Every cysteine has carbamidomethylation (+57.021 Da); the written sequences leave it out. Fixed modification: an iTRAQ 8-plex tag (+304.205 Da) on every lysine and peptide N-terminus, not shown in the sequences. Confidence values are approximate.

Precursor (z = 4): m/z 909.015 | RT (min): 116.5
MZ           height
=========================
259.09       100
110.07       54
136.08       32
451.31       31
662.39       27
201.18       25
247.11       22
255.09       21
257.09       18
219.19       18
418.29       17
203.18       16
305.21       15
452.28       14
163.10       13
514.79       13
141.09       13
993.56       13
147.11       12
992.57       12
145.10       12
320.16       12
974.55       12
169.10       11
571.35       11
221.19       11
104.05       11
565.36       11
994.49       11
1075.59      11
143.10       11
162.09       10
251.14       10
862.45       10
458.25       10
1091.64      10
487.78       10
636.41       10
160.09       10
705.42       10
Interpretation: LLSHCLLVTLAAHLPAEFTPAVHASLDK (60%)
Interpreted peaks:
- 451.31: y_1
- 974.55: y_6
- 487.78: y_6 2+
- 418.29: b_1
- 458.25: b_5 2+
- 514.79: b_6 2+
- 662.39: y_3-NH3
- 110.07: imm. H
- 305.21: cleaved tag

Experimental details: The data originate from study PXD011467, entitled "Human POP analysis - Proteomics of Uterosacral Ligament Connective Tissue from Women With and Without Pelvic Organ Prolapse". Sample: Homo sapiens. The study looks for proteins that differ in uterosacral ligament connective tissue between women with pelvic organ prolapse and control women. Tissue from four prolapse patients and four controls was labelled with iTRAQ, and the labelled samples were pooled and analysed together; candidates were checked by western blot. The proteins underwent trypsin digestion. Note that the instrument was Q Exactive.